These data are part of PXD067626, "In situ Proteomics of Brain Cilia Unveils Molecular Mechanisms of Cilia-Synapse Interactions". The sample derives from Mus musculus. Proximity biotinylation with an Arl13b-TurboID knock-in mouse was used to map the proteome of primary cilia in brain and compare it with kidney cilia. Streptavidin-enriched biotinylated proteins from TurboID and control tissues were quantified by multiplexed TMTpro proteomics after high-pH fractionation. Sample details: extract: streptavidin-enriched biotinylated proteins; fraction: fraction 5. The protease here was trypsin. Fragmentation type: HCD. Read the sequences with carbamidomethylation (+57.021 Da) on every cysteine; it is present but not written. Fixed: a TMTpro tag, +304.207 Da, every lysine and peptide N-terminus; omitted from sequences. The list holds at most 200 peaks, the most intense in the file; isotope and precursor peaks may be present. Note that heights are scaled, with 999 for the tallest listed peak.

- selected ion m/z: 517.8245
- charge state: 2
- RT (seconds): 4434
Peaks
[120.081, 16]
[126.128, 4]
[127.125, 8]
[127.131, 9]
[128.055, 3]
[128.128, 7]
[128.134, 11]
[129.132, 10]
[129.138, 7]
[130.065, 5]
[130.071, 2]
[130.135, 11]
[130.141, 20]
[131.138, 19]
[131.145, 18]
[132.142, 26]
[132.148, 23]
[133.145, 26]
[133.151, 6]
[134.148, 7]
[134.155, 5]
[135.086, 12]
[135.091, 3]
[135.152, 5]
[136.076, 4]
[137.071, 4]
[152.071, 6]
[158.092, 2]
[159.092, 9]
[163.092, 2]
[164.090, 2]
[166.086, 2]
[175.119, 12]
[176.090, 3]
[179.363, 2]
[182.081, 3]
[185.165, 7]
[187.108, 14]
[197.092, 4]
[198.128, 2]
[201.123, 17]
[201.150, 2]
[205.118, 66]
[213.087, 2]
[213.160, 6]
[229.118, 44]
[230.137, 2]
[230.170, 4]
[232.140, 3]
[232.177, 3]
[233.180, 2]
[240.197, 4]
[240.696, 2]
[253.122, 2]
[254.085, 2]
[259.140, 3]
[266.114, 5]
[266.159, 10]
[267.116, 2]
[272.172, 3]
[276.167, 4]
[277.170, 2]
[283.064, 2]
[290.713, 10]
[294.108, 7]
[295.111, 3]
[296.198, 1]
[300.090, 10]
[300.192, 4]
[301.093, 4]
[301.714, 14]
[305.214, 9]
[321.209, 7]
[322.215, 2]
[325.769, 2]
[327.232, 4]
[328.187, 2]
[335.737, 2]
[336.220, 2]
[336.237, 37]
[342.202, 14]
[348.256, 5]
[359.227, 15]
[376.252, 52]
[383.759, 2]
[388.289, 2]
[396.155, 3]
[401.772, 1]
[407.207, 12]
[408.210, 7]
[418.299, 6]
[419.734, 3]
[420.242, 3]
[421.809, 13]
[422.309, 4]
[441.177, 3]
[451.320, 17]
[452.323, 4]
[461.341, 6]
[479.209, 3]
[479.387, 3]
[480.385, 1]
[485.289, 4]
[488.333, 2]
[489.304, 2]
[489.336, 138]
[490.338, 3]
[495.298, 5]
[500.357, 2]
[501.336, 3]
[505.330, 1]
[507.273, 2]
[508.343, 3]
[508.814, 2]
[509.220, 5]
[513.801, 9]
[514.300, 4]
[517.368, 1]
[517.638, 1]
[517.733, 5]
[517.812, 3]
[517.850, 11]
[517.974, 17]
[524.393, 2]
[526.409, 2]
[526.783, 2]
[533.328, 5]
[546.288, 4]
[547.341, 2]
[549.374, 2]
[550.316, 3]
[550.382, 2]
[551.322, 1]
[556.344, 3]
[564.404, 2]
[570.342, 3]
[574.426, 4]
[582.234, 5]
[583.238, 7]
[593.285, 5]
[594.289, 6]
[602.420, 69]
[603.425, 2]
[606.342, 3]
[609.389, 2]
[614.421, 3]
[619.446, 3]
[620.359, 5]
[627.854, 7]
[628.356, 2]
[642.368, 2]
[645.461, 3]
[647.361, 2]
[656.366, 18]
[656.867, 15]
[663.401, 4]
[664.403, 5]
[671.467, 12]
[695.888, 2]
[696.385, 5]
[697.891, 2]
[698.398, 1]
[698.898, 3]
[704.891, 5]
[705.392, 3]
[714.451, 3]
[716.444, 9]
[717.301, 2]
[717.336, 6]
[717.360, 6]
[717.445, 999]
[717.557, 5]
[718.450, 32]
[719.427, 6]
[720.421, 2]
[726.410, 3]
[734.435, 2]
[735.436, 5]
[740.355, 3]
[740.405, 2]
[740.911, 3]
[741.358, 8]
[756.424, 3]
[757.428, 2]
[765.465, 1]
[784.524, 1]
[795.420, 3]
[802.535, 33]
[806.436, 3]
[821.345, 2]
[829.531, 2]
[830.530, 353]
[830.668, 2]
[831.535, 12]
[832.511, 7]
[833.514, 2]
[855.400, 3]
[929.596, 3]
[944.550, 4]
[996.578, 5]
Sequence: ALIDIVS
Est. probability: 98%
Modifications: only the fixed ones
Calculated monoisotopic mass: 1033.6344 Da
Error: +0.0 ppm
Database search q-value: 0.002
Species: Mus musculus
Cleavage: one end was not made by the enzyme
Stretches of unproven order: none
Fragment assignments: 126.128 is reporter ion, 127.125 is reporter ion, 127.131 is reporter ion, 128.128 is reporter ion, 128.134 is reporter ion, 129.132 is reporter ion, 129.138 is reporter ion, 130.135 is reporter ion, 130.141 is reporter ion, 131.138 is reporter ion, 131.145 is reporter ion, 132.142 is reporter ion, 132.148 is reporter ion, 133.145 is reporter ion, 133.151 is reporter ion, 134.148 is reporter ion, 134.155 is reporter ion, 135.152 is reporter ion, 185.165 is int(IV-CO), 187.108 is y2-H2O, 201.123 is int(ID-CO), 205.118 is y2, 213.160 is int(IV), 229.118 is int(ID), 300.192 is y3-H2O, 305.214 is cleaved tag, 328.187 is int(DIV), 342.202 is int(LID), 348.256 is a1, 376.252 is b1, 461.341 is a2, 489.336 is b2, 490.338 is b2 iso1, 508.814 is p-H2O++, 574.426 is a3, 602.420 is b3, 603.425 is b3 iso1, 717.445 is b4, 718.450 is b4 iso1, 802.535 is a5, 830.530 is b5, 831.535 is b5 iso1, 929.596 is b6